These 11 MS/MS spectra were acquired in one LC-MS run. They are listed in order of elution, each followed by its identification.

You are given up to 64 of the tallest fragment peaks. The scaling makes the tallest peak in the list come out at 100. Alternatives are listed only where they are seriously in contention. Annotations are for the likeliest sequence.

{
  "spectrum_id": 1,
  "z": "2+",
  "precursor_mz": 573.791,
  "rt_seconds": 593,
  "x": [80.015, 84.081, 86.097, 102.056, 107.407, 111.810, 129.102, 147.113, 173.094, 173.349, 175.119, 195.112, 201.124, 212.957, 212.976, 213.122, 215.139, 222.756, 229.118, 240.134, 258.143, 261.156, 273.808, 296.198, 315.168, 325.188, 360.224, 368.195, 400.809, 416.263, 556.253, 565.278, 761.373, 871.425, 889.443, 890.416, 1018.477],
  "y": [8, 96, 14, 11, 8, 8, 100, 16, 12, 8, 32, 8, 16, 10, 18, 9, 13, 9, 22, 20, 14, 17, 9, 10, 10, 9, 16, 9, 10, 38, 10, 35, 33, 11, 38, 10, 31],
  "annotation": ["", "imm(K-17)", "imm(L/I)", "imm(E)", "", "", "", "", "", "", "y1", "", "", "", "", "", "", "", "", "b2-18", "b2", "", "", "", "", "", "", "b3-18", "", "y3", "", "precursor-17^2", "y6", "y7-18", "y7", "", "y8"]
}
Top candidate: KEQTEDLQR 99%

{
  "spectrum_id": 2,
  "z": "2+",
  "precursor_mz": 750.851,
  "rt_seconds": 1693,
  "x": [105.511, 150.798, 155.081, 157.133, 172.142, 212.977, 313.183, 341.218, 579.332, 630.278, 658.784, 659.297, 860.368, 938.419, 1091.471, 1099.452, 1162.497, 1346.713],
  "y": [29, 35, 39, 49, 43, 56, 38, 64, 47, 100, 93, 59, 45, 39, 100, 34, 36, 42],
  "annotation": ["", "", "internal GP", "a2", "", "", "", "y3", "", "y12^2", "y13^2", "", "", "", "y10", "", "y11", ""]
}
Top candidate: ALGPAGC[Propionamide]ETDSSPPK 90%

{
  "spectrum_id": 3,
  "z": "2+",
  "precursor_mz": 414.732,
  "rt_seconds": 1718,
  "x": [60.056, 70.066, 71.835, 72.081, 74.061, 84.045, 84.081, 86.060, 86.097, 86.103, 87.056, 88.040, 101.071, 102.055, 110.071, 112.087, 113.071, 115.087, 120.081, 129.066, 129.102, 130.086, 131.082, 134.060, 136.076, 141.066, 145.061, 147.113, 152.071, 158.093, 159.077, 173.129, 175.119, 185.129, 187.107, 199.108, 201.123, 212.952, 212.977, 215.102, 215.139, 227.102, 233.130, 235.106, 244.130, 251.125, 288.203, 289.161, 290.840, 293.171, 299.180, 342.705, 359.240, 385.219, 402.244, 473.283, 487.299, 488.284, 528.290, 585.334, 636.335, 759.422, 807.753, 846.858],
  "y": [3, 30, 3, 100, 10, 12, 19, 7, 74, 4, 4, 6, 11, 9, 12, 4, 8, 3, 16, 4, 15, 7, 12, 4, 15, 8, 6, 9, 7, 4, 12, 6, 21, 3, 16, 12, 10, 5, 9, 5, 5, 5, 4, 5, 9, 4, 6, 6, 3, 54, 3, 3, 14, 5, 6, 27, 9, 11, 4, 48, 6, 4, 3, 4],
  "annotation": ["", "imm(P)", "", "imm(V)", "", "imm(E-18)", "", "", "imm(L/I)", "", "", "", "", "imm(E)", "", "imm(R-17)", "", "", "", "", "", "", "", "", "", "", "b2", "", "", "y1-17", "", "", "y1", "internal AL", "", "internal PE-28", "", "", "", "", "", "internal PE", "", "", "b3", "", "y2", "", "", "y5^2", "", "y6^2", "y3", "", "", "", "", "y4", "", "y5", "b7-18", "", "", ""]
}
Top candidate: SGVPEALR 99%

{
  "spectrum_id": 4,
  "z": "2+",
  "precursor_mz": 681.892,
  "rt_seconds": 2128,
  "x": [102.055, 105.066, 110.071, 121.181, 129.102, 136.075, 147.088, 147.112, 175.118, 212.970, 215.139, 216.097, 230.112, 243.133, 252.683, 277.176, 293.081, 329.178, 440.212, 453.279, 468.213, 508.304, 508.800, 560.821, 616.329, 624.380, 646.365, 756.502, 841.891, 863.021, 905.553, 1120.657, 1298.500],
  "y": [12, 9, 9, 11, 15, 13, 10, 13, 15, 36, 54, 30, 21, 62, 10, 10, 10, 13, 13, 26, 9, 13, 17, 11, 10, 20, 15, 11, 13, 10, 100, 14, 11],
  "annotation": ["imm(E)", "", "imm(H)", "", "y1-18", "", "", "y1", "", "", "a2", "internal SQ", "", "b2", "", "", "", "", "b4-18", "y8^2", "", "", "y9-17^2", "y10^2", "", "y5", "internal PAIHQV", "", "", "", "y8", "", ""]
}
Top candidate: LESQPAIHQVLK 90%

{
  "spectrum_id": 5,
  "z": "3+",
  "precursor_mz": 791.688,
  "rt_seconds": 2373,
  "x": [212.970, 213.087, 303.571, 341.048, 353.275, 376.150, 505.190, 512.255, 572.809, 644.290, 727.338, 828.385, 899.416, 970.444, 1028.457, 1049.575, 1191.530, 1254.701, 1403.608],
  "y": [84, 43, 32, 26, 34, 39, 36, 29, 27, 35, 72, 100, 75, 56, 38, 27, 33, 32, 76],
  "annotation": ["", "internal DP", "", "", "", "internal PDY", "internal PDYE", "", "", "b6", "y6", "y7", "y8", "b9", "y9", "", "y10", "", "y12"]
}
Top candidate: LQGTEDPTQPDYEATSQSYSR 90%

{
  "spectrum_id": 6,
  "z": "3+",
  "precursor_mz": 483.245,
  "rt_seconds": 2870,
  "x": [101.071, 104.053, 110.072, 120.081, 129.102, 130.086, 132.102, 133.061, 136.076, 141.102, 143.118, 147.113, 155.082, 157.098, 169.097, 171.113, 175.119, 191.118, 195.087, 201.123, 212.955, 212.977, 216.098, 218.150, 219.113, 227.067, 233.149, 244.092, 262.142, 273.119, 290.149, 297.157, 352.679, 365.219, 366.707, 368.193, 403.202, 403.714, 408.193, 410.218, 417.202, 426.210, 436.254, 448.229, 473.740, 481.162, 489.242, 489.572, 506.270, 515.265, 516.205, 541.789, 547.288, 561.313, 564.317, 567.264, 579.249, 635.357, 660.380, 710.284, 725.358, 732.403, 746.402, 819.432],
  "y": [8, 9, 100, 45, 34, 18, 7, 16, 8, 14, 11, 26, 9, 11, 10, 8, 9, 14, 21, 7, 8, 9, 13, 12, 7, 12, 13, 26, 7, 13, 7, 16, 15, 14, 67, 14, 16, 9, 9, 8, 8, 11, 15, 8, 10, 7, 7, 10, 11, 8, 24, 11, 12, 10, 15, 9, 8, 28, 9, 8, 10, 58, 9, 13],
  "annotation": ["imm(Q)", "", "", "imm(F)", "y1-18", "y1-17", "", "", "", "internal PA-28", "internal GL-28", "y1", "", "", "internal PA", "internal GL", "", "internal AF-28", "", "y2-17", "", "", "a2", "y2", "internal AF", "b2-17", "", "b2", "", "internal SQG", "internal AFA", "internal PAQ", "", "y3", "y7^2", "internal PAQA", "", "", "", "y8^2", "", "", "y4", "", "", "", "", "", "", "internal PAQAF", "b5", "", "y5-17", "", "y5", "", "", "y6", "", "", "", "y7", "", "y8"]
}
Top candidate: DQSQGLSPAQAFAK 99%

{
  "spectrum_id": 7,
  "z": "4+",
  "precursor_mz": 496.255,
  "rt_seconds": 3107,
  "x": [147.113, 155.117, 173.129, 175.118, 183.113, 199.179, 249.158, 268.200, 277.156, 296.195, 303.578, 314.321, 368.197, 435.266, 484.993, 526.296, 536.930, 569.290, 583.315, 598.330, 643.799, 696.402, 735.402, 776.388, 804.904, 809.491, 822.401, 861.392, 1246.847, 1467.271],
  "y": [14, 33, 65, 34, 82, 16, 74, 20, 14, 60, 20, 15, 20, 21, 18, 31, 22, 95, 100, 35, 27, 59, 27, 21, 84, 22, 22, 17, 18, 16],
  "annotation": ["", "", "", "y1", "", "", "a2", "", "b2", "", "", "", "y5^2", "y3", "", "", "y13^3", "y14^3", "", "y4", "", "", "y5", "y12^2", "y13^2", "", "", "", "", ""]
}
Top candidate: LYPGNYRPNATHYFLR 90%

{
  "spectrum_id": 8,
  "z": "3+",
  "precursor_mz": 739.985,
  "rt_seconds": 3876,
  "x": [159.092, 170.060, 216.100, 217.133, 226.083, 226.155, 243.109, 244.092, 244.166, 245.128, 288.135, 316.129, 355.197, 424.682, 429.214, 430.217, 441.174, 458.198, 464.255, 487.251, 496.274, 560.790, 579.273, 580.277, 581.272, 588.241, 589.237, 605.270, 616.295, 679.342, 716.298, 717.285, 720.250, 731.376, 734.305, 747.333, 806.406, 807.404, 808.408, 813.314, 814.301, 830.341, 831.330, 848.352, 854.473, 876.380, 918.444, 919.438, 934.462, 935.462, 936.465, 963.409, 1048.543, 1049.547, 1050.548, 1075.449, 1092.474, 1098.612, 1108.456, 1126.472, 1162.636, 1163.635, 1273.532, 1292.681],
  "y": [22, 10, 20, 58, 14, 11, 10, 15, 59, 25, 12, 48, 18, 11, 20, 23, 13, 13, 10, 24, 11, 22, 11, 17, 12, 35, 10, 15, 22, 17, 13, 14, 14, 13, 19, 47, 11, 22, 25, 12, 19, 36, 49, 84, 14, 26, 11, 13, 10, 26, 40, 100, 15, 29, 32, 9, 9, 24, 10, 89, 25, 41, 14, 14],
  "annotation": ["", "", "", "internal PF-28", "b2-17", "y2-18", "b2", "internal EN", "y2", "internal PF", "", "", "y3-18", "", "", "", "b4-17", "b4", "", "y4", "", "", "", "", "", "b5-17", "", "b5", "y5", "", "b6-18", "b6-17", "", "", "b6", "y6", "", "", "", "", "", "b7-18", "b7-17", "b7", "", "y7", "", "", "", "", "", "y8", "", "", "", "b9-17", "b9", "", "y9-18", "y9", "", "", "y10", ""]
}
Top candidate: QNTNFENPFYSEMENEPK 99%

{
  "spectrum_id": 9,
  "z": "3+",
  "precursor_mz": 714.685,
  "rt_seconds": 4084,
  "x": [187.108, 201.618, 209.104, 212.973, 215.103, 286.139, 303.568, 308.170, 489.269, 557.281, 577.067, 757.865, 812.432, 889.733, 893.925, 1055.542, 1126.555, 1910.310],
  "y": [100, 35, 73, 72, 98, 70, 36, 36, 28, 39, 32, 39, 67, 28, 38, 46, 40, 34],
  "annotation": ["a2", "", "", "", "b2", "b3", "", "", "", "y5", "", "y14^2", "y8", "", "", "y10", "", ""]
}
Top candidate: DVAAGTLC[Propionamide]DVAGWGVVSHTGR 90%

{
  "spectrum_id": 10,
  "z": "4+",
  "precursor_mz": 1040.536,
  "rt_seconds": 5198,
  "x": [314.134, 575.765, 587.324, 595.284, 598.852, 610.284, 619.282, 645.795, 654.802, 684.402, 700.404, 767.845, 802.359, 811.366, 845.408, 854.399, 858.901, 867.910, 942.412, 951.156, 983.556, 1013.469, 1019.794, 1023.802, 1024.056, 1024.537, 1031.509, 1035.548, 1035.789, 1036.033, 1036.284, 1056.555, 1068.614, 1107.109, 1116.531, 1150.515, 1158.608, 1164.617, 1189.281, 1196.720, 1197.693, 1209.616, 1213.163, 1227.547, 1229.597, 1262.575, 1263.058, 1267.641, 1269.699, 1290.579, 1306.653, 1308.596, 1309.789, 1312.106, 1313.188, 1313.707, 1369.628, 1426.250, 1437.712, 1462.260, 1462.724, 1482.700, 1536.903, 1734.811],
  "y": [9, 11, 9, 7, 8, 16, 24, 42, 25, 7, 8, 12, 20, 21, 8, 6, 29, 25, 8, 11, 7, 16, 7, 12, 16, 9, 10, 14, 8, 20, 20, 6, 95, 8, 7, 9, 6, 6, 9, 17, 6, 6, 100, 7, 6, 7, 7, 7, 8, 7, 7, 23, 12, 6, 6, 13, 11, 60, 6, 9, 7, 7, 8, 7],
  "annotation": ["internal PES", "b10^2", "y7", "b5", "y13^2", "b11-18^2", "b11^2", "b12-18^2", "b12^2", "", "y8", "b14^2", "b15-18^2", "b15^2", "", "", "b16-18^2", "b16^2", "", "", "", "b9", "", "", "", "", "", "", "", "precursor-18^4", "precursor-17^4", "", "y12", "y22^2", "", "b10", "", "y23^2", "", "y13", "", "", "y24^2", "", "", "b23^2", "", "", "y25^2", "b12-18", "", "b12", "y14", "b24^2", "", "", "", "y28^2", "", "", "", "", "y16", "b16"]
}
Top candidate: IESHQEAFAHSAPESLPDTFEEAVNILKPSAIIGVAGAGR 90%

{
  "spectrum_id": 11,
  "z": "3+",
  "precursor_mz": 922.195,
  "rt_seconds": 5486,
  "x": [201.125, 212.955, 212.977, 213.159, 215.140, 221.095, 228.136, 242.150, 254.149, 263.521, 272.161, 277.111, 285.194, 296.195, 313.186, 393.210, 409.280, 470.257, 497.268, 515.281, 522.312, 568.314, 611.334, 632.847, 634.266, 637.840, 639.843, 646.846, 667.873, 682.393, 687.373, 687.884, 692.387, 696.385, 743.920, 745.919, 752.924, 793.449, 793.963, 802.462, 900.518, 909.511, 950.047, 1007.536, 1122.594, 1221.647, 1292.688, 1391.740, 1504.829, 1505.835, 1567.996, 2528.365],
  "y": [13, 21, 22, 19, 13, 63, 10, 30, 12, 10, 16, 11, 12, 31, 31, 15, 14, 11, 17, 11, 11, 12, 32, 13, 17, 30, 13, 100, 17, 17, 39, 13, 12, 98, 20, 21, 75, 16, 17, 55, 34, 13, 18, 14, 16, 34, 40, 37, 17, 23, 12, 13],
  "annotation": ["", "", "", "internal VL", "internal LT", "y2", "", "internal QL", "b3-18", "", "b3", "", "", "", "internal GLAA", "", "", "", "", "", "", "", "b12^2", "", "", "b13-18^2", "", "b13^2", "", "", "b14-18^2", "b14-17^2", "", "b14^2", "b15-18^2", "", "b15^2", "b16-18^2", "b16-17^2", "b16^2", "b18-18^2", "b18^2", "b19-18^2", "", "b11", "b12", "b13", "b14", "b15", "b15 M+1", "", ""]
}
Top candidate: GLTISQLHQSGVAVLVLTVLSSVGLAAM 90%

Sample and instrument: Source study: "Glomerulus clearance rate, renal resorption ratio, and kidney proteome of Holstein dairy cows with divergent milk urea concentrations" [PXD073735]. Source organism: Bos taurus. Sample conditions: strain: German Holstein; material: kidney cortex and medulla; medium: total mixed ration, 15% crude protein. Proteolytic enzyme: trypsin. Acquisition was done on Q Exactive HF.